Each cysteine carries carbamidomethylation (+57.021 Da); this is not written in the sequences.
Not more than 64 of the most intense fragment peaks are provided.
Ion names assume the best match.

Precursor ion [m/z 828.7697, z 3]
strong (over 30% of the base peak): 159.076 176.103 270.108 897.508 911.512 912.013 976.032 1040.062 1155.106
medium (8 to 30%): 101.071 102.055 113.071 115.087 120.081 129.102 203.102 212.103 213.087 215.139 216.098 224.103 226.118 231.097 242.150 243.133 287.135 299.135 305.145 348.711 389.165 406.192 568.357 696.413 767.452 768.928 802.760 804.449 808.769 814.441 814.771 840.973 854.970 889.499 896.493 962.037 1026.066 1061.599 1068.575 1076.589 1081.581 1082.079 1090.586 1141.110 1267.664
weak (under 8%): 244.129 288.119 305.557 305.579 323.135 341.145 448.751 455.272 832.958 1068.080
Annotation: 176.10 -> y1 +R[Deamidated]; 305.15 -> y2 +E; 406.19 -> y3 +T; 455.27 -> b4; 568.36 -> b5 +L; 696.41 -> b6 +Q; 348.71 -> b6 2+; 767.45 -> b7 +A; 896.49 -> b8 +E; 448.75 -> b8 2+; 1267.66 -> b11 +IEE; 768.93 -> b13 2+ +LR; 804.45 -> b14 2+ +A; 854.97 -> b15 2+ +T; 911.51 -> b16 2+ +L; 976.03 -> b17 2+ +E; 1040.06 -> b18 2+ +Q; 1090.59 -> b19 2+ +T; 1155.11 -> b20 2+ +E; 159.08 -> y1-NH3; 287.14 -> y2-H2O; 288.12 -> y2-NH3; 389.17 -> y3-NH3; 1081.58 -> b19-H2O 2+; 1082.08 -> b19-NH3 2+; 203.10 -> internal TE-CO; 213.09 -> internal TE-H2O; 215.14 -> internal TL; 231.10 -> internal TE; 242.15 -> internal LQ; 243.13 -> internal EI; 101.07 -> immonium Q; 102.06 -> immonium E; 912.01 -> b16 2+ M+1
Interpretation: RANLLQAEIEELRATLEQTER[Deamidated]
Confidence: 90%
Competing matches: nothing close
Mods: citrullination on R21; Formula: C104H178N32O38; Theoretical neutral mass: 2483.2980 Da; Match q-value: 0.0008

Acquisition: The sample was sourced from Mus musculus. Proteins were digested with trypsin. Fragmentation technique: HCD.